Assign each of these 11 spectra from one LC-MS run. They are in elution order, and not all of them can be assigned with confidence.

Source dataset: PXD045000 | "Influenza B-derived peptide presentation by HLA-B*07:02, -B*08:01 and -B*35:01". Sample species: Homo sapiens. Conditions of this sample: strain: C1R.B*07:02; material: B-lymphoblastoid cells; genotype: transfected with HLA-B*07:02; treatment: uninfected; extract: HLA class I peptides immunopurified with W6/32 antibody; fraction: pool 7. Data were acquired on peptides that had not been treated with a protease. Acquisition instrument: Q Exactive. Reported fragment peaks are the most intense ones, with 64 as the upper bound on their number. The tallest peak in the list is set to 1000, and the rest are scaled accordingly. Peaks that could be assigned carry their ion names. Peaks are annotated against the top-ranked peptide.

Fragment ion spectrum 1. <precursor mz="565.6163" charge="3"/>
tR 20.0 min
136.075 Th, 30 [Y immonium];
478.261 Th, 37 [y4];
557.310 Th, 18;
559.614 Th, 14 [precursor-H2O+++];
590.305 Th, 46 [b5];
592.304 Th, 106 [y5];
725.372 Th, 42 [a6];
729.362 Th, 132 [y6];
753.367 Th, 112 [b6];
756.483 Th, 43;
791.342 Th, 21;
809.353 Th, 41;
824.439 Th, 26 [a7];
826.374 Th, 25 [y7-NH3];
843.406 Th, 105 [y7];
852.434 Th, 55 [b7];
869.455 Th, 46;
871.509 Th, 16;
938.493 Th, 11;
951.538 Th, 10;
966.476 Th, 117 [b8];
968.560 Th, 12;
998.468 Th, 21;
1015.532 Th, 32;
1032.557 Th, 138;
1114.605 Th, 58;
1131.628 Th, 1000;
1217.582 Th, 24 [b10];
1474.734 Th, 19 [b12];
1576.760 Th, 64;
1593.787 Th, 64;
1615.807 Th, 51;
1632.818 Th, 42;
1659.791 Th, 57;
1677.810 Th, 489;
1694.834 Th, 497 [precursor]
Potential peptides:
  NGRVYYVNHNTRTT: almost certain
Mods: none; Molecular formula: C72H111N25O23; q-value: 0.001; Order not shown by the fragments: N1-Y5, T11-R12

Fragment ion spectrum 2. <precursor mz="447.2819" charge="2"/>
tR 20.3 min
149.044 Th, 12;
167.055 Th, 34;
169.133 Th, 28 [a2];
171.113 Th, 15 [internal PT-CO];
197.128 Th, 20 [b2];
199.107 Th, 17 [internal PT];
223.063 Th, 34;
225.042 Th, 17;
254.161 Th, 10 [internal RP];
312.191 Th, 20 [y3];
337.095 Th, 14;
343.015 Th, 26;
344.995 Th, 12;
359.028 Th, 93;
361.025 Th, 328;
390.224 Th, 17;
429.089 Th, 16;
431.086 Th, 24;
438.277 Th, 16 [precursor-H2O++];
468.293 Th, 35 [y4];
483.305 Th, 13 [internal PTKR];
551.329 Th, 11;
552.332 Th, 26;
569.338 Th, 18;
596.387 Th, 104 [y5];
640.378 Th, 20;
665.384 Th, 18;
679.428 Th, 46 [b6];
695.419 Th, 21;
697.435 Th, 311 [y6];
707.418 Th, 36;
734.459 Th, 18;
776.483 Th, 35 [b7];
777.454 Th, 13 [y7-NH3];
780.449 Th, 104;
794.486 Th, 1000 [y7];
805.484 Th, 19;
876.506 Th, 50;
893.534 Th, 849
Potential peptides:
  VPTKRPPV: almost certain
Mods: none; Molecular formula: C41H72N12O10; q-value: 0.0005; Order not shown by the fragments: none

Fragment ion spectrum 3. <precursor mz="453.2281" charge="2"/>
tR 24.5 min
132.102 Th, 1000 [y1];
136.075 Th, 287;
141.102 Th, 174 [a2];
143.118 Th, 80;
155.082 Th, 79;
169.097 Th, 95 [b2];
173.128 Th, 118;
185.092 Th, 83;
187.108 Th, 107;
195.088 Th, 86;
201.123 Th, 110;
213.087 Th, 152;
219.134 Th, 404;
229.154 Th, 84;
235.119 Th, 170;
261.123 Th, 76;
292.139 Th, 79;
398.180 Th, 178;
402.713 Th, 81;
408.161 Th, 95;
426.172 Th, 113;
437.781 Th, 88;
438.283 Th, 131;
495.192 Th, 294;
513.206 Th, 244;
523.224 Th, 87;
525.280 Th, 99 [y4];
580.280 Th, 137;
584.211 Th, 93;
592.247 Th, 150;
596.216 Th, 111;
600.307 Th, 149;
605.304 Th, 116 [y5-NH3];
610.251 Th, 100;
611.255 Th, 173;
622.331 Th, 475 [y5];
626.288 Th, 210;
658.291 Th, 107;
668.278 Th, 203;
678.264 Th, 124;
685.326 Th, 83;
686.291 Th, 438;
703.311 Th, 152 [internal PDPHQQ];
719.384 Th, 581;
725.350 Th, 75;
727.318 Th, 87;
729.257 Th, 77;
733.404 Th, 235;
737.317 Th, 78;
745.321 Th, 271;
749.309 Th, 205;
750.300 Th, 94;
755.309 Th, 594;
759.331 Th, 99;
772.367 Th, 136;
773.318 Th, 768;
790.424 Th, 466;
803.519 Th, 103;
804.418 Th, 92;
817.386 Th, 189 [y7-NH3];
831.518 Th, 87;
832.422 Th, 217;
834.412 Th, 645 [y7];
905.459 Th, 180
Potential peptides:
  APDPHQQL: almost certain
Mods: none; Molecular formula: C39H60N12O13; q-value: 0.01; Order not shown by the fragments: H5-Q7

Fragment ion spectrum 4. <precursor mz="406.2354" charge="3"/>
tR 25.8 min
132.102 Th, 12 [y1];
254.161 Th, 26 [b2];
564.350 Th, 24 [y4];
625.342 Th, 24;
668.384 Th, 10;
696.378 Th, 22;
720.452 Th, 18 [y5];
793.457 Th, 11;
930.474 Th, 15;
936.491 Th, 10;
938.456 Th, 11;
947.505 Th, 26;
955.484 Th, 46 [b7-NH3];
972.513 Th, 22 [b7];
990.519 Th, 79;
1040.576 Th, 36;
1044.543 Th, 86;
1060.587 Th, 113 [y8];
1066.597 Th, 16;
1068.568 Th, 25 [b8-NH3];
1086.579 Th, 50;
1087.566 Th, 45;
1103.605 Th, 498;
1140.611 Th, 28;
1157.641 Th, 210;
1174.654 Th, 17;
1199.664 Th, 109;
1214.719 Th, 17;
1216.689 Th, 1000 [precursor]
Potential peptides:
  RPNERYRLL: highly likely
Mods: none; Molecular formula: C53H89N19O14; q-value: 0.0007; Order not shown by the fragments: N3-E4, Y6-R7

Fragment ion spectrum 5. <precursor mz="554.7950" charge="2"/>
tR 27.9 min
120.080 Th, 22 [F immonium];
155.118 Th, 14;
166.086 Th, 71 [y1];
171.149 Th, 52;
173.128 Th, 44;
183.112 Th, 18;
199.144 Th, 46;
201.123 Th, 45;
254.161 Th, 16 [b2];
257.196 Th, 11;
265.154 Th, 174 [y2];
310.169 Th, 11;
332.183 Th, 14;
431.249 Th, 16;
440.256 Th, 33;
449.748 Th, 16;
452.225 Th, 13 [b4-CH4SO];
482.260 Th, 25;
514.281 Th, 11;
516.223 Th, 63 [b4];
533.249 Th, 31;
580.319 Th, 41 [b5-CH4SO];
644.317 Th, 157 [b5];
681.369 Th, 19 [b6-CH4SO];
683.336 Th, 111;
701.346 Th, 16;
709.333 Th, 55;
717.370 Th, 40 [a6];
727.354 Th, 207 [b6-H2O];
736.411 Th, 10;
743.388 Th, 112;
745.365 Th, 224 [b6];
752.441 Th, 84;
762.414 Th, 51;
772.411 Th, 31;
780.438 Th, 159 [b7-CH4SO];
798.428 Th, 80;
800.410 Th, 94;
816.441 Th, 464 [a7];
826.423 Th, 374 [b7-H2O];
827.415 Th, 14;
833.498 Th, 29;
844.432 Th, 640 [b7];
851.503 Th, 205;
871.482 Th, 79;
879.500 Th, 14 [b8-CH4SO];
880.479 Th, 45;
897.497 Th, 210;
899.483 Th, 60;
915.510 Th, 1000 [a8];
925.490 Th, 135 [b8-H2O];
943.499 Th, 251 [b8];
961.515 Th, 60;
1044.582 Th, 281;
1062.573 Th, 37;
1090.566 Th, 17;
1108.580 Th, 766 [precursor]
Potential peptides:
  RPM(ox)DKTVVF: almost certain
Mods: oxidation on M3; Molecular formula: C49H81N13O14S; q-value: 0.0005; Order not shown by the fragments: R1-P2, M3-D4

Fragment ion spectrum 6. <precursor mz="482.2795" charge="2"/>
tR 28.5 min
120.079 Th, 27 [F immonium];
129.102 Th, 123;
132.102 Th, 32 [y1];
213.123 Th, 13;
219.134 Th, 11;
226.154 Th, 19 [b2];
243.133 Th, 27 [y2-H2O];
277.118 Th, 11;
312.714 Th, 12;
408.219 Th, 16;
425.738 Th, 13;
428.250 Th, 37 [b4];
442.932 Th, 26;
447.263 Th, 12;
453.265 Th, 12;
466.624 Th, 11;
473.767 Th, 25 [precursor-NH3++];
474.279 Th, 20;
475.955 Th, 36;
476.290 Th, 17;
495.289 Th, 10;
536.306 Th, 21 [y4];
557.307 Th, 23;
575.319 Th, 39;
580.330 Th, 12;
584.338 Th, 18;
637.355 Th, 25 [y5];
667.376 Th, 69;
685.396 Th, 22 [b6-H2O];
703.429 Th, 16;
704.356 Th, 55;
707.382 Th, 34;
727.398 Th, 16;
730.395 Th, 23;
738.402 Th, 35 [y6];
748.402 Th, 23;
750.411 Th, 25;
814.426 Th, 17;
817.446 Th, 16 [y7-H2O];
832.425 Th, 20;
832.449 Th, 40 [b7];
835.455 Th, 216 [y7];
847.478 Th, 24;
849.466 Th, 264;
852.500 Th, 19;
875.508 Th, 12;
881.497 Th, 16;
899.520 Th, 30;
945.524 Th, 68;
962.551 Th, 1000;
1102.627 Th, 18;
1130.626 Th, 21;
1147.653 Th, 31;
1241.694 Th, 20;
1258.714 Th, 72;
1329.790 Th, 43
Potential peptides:
  KPTTKFEL: highly likely
Mods: none; Molecular formula: C45H74N10O13; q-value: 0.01; Order not shown by the fragments: K5-E7

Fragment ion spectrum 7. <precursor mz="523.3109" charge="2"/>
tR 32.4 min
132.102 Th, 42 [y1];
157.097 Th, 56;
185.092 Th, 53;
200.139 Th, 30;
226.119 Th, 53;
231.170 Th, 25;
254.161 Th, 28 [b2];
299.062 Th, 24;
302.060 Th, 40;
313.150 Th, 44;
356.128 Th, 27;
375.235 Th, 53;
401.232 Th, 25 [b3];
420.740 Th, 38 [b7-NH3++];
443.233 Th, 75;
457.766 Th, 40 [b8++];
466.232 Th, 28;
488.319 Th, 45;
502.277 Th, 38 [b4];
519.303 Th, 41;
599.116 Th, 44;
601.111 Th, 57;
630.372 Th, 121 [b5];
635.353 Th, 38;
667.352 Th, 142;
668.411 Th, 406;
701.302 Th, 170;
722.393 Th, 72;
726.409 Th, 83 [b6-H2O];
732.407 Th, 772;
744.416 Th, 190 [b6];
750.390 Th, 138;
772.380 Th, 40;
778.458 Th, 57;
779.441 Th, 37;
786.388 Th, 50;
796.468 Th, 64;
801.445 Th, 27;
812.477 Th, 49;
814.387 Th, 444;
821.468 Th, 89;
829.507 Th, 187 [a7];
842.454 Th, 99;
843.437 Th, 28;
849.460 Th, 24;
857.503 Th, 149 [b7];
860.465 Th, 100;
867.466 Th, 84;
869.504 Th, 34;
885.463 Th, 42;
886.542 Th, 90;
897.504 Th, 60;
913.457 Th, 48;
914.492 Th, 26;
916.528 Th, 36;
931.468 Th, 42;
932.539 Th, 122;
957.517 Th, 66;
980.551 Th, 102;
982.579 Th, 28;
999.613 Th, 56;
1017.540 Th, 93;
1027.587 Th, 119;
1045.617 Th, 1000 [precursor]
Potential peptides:
  RPFTKNLGL: highly likely
Mods: none; Molecular formula: C48H80N14O12; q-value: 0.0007; Order not shown by the fragments: R1-P2
Likely interfering peptide: SPQPM(ox)ISRL, charge 2, m/z 522.78; its peaks: 185.092 b2 | 313.150 b3 | 375.235 y3 | 488.319 y4 | 635.353 y5 | 732.407 y6 | 860.465 y7 | 913.457 b8 | 957.517 y8

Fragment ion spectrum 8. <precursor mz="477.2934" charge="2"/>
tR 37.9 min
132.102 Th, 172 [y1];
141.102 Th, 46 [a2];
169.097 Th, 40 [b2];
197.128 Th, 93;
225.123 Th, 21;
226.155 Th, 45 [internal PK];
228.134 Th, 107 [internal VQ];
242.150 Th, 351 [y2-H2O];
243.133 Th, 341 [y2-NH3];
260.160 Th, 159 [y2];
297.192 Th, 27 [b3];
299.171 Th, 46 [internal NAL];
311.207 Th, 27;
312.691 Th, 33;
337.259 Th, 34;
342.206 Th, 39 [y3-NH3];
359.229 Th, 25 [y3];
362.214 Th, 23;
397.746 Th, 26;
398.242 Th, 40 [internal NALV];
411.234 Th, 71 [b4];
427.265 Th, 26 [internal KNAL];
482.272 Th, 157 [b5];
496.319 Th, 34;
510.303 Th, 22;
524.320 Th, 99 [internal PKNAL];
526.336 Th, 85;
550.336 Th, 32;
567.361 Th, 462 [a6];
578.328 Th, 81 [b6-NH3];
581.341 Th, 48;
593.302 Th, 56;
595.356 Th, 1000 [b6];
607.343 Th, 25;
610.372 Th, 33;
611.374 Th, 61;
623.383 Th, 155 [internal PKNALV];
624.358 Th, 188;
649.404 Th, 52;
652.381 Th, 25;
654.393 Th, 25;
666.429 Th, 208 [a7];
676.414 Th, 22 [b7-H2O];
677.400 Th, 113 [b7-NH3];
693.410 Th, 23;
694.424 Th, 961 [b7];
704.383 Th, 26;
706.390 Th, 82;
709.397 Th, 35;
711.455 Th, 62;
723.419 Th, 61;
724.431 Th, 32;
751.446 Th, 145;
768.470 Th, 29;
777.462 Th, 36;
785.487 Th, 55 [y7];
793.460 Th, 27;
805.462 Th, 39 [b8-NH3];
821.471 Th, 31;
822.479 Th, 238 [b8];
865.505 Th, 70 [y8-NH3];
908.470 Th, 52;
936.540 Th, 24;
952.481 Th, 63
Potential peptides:
  APKNALVQL: almost certain
Mods: none; Molecular formula: C43H76N12O12; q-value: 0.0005; Order not shown by the fragments: A1-P2

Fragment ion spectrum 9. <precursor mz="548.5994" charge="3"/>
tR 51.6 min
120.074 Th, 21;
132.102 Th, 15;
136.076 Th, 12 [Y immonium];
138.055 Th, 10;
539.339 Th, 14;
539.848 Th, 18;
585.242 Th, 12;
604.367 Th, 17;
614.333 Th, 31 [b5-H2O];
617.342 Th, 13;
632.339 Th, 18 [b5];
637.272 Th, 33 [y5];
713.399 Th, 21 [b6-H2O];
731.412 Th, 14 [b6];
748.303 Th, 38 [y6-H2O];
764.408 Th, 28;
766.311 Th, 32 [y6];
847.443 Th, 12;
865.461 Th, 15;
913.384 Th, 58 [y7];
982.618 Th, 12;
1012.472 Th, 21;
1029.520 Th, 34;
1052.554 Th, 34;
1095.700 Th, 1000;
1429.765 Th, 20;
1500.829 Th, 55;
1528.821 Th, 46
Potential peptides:
  EKQFVVFEGNHYF: highly likely
Mods: none; Molecular formula: C79H106N18O21; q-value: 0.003; Order not shown by the fragments: E1-V5, G9-F13

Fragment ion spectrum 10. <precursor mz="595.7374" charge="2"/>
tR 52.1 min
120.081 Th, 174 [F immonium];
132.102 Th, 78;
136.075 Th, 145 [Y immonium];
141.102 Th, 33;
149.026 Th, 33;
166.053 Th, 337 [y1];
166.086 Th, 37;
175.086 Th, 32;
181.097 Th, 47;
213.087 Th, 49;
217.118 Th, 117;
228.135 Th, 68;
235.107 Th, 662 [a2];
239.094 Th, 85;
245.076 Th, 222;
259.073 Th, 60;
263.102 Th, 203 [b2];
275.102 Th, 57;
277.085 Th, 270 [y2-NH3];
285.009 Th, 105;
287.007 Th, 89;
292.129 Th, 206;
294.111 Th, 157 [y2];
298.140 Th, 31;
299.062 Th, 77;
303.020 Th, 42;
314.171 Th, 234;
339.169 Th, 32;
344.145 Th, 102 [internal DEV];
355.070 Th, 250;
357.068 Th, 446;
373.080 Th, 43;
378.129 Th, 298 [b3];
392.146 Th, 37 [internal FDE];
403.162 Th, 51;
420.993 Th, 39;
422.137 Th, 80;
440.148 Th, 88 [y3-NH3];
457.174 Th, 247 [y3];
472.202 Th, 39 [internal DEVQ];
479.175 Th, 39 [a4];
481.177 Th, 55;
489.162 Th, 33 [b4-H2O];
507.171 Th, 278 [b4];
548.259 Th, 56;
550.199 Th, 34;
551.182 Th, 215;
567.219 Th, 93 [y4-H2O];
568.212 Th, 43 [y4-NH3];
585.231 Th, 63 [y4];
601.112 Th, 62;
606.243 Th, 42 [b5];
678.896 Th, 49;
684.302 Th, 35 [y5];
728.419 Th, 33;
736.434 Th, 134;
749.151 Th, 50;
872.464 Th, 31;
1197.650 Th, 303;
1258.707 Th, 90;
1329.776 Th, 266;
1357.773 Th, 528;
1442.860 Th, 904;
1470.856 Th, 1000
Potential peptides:
  DFDEVQYQM(ox): almost certain
Mods: oxidation on M9; Molecular formula: C51H71N11O20S; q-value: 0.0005; Order not shown by the fragments: D1-F2

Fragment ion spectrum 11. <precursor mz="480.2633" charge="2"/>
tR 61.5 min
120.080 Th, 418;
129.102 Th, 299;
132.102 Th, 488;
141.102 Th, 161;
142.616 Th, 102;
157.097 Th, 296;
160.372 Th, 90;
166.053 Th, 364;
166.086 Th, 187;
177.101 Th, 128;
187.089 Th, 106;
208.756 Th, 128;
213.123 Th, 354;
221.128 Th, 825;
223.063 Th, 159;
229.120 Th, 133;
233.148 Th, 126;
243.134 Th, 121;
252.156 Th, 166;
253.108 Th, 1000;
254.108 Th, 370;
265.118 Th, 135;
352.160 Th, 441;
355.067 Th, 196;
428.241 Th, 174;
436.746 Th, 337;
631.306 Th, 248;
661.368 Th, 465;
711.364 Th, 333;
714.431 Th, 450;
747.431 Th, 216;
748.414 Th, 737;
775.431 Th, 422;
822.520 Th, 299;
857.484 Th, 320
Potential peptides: unknown